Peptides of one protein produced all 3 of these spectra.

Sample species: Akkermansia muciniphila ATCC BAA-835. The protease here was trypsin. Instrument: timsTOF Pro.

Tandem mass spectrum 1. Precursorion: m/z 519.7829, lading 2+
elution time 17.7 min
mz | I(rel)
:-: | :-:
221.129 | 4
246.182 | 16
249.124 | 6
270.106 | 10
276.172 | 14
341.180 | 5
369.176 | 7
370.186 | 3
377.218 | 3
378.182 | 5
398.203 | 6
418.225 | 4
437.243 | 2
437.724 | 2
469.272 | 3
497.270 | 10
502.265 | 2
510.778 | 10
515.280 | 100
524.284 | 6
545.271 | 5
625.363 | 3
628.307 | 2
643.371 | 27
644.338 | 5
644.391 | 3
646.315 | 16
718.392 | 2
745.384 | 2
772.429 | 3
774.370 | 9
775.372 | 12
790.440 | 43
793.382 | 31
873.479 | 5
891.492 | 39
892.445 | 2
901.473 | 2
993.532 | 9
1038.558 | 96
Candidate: FTFKPGDVK (0.99)
Fragment ions: 515.28 [y5], 1038.56 [precursor], 790.44 [y7], 891.49 [y8], 793.38 [b7], 643.37 [y6], 246.18 [y2], 775.37 [b7-H2O], 497.27 [y5-H2O], 270.11 [int. PGD], 510.78 [precursor-H2O++], 369.18 [int. PGDV], 249.12 [b2], 524.28 [b4], 398.20 [int. KPGD], 378.18 [b3-H2O], 873.48 [y8-H2O], 418.23 [y4], 221.13 [a2], 377.22 [int. TFK], 625.36 [y6-H2O], 772.43 [y7-H2O], 437.72 [b8-H2O++], 892.45 [b8], 437.24 [y8-H2O++]

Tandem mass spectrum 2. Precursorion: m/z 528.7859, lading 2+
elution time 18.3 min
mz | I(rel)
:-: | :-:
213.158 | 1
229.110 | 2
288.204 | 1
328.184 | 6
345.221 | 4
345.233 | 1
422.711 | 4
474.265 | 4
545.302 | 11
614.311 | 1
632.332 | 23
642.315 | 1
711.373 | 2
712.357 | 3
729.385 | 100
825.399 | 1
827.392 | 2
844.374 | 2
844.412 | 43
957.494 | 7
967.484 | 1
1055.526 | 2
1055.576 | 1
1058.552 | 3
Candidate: VLDPSAEGLR (0.99)
Fragment ions: 729.39 [y7], 844.41 [y8], 632.33 [y6], 545.30 [y5], 957.49 [y9], 328.18 [b3], 474.27 [y4], 345.22 [y3], 422.71 [y8++], 712.36 [b7], 711.37 [y7-H2O], 827.39 [y8-NH3], 288.20 [y2], 213.16 [b2]

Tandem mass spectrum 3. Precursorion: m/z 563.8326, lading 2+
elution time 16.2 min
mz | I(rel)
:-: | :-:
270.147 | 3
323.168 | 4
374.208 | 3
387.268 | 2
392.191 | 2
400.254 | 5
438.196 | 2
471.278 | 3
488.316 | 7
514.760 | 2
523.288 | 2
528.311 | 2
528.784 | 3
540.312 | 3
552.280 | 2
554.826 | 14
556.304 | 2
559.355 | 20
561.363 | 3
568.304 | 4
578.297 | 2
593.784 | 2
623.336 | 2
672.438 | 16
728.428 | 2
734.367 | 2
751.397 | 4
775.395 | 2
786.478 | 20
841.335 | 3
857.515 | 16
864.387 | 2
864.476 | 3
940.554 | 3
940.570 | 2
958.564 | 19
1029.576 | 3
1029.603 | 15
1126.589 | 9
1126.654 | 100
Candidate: PATANLATVIR (0.99)
Fragment ions: 1126.65 [precursor], 559.36 [y5], 786.48 [y7], 958.56 [y9], 857.52 [y8], 672.44 [y6], 1029.60 [y10], 554.83 [precursor-H2O++], 488.32 [y4], 568.30 [b6], 323.17 [b4-H2O], 270.15 [b3], 471.28 [y9-NH3++], 940.55 [y9-H2O], 540.31 [a6], 438.20 [b5-NH3], 387.27 [y3]

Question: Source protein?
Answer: Cell division protein FtsA (Amuc_1101, B2UR42).

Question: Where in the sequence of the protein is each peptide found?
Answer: VLDPSAEGLR (23-32), PATANLATVIR (231-241), FTFKPGDVK (544-552).

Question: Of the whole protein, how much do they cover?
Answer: Residue count: 30 covered of 594 total (5%).